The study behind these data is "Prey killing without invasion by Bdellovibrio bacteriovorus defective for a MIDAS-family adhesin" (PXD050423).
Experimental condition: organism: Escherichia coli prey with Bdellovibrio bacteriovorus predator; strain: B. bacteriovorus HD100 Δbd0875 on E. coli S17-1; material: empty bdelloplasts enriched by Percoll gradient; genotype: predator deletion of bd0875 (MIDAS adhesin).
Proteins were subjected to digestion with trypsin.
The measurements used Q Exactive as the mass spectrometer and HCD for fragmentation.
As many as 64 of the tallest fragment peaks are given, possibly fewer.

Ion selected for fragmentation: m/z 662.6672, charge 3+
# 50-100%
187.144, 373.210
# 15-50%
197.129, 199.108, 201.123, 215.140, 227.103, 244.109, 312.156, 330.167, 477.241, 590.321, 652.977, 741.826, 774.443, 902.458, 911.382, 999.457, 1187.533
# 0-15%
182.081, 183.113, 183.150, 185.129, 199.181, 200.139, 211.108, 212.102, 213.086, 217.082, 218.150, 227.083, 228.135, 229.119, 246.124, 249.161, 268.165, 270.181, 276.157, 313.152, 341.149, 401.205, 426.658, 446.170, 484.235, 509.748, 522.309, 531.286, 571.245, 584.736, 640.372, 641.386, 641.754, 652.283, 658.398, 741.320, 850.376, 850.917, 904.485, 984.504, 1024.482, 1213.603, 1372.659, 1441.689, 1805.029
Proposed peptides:
#1 ATLDTLALYLAC(+57.02)GIDPEK + a sodium ion in place of a proton (+21.982 Da) (site open), 0.40
Precursor neutral mass: 1984.980 Da
Peak annotations:
y2	276.157
y3	373.210
y5²⁺	312.156
y9	1024.482
y10	1187.533
y15²⁺	850.917
b4	401.205
b3-H2O	268.165
internal TLD	330.167